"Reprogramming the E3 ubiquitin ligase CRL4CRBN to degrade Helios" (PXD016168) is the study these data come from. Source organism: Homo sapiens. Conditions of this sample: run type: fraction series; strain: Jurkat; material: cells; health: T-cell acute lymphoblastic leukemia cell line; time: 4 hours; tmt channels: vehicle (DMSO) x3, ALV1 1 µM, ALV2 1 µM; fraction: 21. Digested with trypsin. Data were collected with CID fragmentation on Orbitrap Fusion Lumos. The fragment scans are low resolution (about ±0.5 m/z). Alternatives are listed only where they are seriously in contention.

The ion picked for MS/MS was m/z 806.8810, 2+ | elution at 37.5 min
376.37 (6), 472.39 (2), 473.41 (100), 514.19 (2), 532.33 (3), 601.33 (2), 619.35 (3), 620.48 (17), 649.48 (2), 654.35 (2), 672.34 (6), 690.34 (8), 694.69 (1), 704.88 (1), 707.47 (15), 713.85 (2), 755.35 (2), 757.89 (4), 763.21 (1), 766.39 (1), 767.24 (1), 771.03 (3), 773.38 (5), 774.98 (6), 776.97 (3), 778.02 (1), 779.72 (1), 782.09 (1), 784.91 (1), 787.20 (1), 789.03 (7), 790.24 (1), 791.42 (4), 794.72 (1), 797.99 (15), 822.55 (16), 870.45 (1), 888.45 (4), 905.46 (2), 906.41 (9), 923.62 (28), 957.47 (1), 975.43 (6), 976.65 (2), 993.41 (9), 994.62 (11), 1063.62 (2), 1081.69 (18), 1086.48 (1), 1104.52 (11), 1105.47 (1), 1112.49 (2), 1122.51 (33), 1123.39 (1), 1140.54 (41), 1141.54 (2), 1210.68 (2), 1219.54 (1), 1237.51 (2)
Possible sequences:
#1 GEESESATDSFPK[+229.1629] - high, 99%
Mods: a TMT 6/10/11-plex tag on K13 | Molecular formula: C65[13C]4H106N15[15N]O28 | Theoretical neutral mass: 1611.7467 Da | Precursor mass error: +0.5 ppm | Intensity explained: 84% | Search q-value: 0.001 | Source protein: A-kinase anchor protein 9 (AKAP9, Q99996) | Position in protein: 2929-2941 | Protein's organism: Homo sapiens | Order not fixed by the main ion series: G1-E2, E3-E5
Annotated peaks: 473.41: y2, 1140.54: b11, 1122.51: b11-H2O, 923.62: y6, 1081.69: y8, 620.48: y3, 822.55: y5, 707.47: y4, 797.99: precursor-H2O(2+), 994.62: y7, 906.41: b9, 993.41: b10, 690.34: b7, 376.37: y1, 672.34: b7-H2O, 975.43: b10-H2O, 773.38: b8-H2O, 791.42: b8, 888.45: b9-H2O, 619.35: b6, 532.33: b5, 514.19: b5-H2O, 713.85: y11(2+), 1237.51: b12, 1141.54: b11 M+1, 1123.39: b11-H2O M+1